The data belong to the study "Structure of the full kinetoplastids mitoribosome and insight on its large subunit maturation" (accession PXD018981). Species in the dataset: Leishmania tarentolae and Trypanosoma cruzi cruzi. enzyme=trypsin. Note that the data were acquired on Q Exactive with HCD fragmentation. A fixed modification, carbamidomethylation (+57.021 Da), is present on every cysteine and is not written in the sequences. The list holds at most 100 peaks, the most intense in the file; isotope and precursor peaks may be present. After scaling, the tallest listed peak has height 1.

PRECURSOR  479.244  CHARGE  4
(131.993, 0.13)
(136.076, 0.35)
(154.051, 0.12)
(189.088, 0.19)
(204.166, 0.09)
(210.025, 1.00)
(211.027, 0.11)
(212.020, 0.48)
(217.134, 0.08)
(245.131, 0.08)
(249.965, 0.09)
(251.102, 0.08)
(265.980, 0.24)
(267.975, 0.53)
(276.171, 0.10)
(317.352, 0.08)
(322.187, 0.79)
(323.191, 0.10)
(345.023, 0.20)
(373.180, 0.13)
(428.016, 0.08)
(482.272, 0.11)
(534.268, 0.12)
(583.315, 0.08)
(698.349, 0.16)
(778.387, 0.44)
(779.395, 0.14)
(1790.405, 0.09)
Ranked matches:
* SERPLDYFKPFPDFR (probable, 90%)
Elemental formula: C91H128N22O24
Calculated monoisotopic mass: 1912.9472 Da
Matched intensity: 42%
Bonds covered: 6 of 14
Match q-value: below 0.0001
Species: Leishmania tarentolae
Residues the ladder does not order: S1-R3, P4-L5, Y7-K9, P10-F11, P12-D13, F14-R15
Fragment matches: [(136.08, "Y immonium"), (189.09, "a2"), (322.19, "y2"), (323.19, "y2+i"), (373.18, "b3"), (482.27, "int(RPLD)"), (534.27, "y4"), (583.32, "b5"), (698.35, "b6"), (778.39, "y6"), (779.40, "y6+i")]